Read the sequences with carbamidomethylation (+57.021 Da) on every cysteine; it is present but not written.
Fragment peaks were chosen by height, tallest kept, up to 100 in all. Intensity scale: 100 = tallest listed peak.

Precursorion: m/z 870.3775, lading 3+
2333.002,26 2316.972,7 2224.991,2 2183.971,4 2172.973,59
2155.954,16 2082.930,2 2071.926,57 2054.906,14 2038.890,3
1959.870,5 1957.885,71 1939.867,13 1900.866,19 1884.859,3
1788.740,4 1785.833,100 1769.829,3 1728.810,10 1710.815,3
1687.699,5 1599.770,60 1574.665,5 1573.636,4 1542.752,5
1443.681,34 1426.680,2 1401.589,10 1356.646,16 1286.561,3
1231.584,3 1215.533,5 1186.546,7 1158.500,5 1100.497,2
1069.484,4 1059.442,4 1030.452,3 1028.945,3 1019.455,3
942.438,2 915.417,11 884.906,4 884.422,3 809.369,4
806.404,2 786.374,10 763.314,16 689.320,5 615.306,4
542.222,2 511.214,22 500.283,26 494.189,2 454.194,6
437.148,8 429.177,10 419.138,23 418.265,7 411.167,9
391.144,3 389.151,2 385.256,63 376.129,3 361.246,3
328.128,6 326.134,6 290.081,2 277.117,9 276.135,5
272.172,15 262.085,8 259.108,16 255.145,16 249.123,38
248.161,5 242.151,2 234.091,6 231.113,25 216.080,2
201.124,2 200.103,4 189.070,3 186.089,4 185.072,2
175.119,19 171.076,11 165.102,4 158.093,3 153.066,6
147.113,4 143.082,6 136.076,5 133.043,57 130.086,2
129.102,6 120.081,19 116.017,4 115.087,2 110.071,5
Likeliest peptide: EFCTNGN[Deamidated]GEGVSGIRDEGNDDLPR [55%] / EFCTN[Deamidated]GNGEGVSGIRDEGNDDLPR [40%]
Identified fragments (best match):
m/z 120.081: imm(F)
m/z 133.043: imm(C(cam))
m/z 158.093: y1-NH3
m/z 175.119: y1
m/z 234.091: internal CT-CO
m/z 249.123: a2
m/z 255.145: y2-NH3
m/z 259.108: b2-H2O
m/z 262.085: internal CT
m/z 272.172: y2
m/z 277.117: b2
m/z 376.129: internal CTN
m/z 385.256: y3
m/z 419.138: b3-H2O
m/z 437.148: b3
m/z 500.283: y4
m/z 615.306: y5
m/z 786.374: y7
m/z 884.422: y17-H2O²⁺
m/z 884.906: y17-NH3²⁺
m/z 915.417: y8
m/z 1030.452: y9
m/z 1158.500: y22-NH3²⁺
m/z 1186.546: y10
m/z 1356.646: y12
m/z 1443.681: y13
m/z 1542.752: y14
m/z 1599.770: y15
m/z 1710.815: y16-H2O
m/z 1728.810: y16
m/z 1785.833: y17
m/z 1900.866: y18
m/z 1939.867: y19-H2O
m/z 1957.885: y19
m/z 2054.906: y20-NH3
m/z 2071.926: y20
m/z 2155.954: y21-NH3
m/z 2172.973: y21
m/z 2333.002: y22

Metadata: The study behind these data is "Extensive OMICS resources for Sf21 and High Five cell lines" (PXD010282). The study covers Spodoptera frugiperda and Trichoplusia ni. Conditions of this sample: strain: Sf21; material: cells; extract: tryptic peptides, high pH reversed-phase prefractionated; method: MaxQuant Andromeda peak list, HCD FTMS. Cleavage enzyme: trypsin. Processing: isotope clusters collapsed and converted to charge 1; other peaks left as measured.